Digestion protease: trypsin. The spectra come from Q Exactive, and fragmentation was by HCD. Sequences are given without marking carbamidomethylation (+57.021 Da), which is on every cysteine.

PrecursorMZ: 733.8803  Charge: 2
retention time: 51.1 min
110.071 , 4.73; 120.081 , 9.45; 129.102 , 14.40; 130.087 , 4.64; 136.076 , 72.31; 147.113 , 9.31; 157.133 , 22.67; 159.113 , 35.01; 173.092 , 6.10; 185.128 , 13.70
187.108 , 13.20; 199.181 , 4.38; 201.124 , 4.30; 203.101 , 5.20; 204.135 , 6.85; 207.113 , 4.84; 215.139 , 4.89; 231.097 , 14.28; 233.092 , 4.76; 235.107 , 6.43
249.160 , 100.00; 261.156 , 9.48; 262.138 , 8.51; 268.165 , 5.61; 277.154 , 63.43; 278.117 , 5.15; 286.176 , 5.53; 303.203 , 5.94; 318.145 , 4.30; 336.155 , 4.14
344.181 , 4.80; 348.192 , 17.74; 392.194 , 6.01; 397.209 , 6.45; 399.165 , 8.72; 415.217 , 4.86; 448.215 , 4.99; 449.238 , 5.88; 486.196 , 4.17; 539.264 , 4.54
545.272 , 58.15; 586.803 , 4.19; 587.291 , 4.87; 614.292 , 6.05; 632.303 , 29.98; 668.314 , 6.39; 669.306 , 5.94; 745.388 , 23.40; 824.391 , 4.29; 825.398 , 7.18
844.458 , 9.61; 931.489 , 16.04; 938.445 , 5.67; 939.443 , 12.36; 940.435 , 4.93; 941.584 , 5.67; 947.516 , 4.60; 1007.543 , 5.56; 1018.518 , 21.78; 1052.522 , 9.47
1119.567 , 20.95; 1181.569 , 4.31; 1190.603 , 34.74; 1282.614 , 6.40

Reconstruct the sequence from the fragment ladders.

The precursor appears at m/z 733.8803 with charge 2+; its neutral mass is 1465.746 Da.

y ladder as read from the C-terminus, with water plus a proton (19.018) as the base:
y1 147.113: +128.095 = K
y2 262.138: +115.025 = D
y3 448.215: +186.077 = W
y4 545.272: +97.057 = P
y5 632.303: +87.031 = S
y6 745.388: +113.085 = L/I
y7 844.458: +99.070 = V
y8 931.489: +87.031 = S
y9 1018.518: +87.029 = S
y10 1119.567: +101.049 = T
y11 1190.603: +71.036 = A
Interval from the last y ion to the full peptide (MH+): 276.15 = possibly L/I + Y

b ladder as read from the N-terminus, with a proton (1.007) as the base:
b2 277.154: +276.147 = possibly L/I + Y
b3 348.192: +71.038 = A
b4 449.238: +101.046 = T

So far the sequence reads <gap 276.147>ATSSVLSPWDK, with masses in place of the unread parts. I and L are not distinguished.

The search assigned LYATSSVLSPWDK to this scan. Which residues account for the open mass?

- LY: calculated 276.147, observed 276.147
Calculated mass 1465.745 Da; observed 1465.746 Da.

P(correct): 99%
Labelled peaks: 147.113: y1 | 262.138: y2 | 448.215: y3 | 545.272: y4 | 632.303: y5 | 745.388: y6 | 844.458: y7 | 931.489: y8 | 1018.518: y9 | 1119.567: y10 | 1190.603: y11 | 277.154: b2 | 348.192: b3 | 449.238: b4 | 129.102: y1-H2O | 130.087: y1-NH3 | 614.292: y5-H2O | 586.803: y11-H2O++ | 587.291: y11-NH3++ | 249.160: a2 | 159.113: internal-SV-CO | 173.092: internal-AT | 187.108: internal-SV | 201.124: internal-LS | 207.113: internal-YA-CO | 235.107: internal-YA | 318.145: internal-YAT-H2O | 336.155: internal-YAT | 399.165: internal-PWD | 486.196: internal-SPWD | 136.076: Y immonium